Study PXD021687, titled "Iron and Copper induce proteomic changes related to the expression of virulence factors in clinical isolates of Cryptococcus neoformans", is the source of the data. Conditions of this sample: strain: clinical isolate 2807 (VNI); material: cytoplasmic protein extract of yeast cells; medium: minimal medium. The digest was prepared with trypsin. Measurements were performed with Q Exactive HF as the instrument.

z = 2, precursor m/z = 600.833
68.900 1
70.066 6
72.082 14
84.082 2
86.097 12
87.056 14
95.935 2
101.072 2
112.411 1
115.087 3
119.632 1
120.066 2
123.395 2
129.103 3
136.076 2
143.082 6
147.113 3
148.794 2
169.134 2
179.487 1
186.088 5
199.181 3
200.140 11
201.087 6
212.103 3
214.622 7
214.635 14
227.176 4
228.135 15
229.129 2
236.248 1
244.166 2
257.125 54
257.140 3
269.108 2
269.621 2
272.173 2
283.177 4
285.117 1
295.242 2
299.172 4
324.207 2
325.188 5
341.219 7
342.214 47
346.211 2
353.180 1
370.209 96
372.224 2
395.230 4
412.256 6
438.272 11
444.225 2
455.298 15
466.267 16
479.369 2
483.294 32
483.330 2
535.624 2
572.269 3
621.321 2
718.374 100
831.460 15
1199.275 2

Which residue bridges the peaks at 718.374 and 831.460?
A residue mass of 113.084, that of leucine or isoleucine (L/I), matches the observed gap of 113.086.

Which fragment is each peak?
147.113 is y1 +K, 346.211 is y4 +GAA, 621.321 is y7 +SST, 718.374 is y8 +P, 831.460 is y9 +I, 143.082 is b2 +AA, 257.125 is b3 +N, 370.209 is b4 +I, 483.294 is b5 +I, 129.103 is y1-H2O, 200.140 is y2-H2O, 353.180 is b4-NH3, 466.267 is b5-NH3, 115.087 is a2, 229.129 is a3, 342.214 is a4, 455.298 is a5, 186.088 is int. AN, 199.181 is int. II-CO, 227.176 is int. II, 228.135 is int. NI, 299.172 is int. ANI, 341.219 is int. NII, 412.256 is int. ANII, 438.272 is int. NIIP, 70.066 is imm(P), 84.082 is imm(K-NH3), 86.097 is imm(L/I), 87.056 is imm(N)

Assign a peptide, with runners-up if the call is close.
AANIIPSSTGAAK
Estimated probability: 0.99
Runners-up: none found

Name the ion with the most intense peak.
m/z 718.374 = y8; the last 8 residues (PSSTGAAK), charge 1+.

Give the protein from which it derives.
Glyceraldehyde-3-phosphate dehydrogenase (CNAG_06699, J9VRH1), residues 202 to 214.

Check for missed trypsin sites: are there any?
Zero missed sites.

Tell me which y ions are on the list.
y1, y4, y7, y8 and y9.